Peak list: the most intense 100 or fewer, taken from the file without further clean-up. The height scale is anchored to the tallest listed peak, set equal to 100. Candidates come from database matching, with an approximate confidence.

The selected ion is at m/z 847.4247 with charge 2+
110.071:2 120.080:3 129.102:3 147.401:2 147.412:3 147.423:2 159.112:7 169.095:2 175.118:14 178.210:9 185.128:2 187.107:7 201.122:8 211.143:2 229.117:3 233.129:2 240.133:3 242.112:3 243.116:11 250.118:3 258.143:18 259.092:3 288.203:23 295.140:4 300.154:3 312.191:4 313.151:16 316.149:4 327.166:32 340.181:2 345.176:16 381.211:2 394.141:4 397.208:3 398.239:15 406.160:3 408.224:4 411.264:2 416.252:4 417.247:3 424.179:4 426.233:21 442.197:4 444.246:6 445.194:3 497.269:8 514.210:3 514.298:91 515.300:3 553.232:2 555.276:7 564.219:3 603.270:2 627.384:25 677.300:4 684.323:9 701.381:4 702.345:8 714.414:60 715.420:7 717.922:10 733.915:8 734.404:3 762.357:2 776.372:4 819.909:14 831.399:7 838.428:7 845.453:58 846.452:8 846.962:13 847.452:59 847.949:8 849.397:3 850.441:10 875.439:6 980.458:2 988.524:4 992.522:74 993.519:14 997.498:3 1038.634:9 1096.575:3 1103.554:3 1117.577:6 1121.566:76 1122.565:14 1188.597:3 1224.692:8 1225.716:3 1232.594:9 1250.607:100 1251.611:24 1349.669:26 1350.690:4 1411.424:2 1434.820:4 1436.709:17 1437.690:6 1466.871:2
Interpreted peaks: 1250.607 [y10] | 514.298 [y4] | 1121.566 [y9] | 992.522 [y8] | 714.414 [y6] | 845.453 [y7] | 327.166 [b4-H2O] | 1349.669 [y11] | 627.384 [y5] | 1251.611 [y10 13C] | 288.203 [y2] | 426.233 [b5-H2O] | 258.143 [b3] | 1436.709 [y12] | 345.176 [b4] | 1122.565 [y9 13C] | 993.519 [y8 13C] | 175.118 [y1] | 684.323 [b7-H2O] | 1232.594 [y10-H2O] | 497.269 [y4-NH3] | 846.452 [y7 13C] | 201.122 [int(SL)] | 715.420 [y6 13C] | 555.276 [b6-H2O] | 838.428 [precursor-H2O^2] | 159.112 [int(SV-CO)] | 187.107 [int(SV)] | 444.246 [b5] | 1437.690 [y12 13C] | 1350.690 [y11 13C] | 416.252 [a5] | 316.149 [int(SVE)] | 229.117 [int(VE)] | 259.092 [int(EE)] | 417.247 [y3] | 240.133 [b3-H2O] | 406.160 [int(EEF)] | 120.080 [imm F] | 515.300 [y4 13C] | 849.397 [b8] | 1103.554 [y9-H2O] | 445.194 [int(SVEE)] | 211.143 [int(LP)] | 340.181 [int(LPE)] | 169.095 [int(SV-H2O)]
Best match: GSLSVEEFMSLPELR
Match confidence: very high, 99%
Mods: none | Molecular formula: C74H120N18O25S | Intensity explained: 72% | Backbone bonds with an ion: 12 of 14 | Precursor neutral mass: 1692.835 Da | Specificity: one end was not made by the enzyme | Residues the ladder does not order: G1-L3

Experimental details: How were the spectra acquired? On Orbitrap Fusion ETD, using HCD. These are synthetic peptides, not a digest.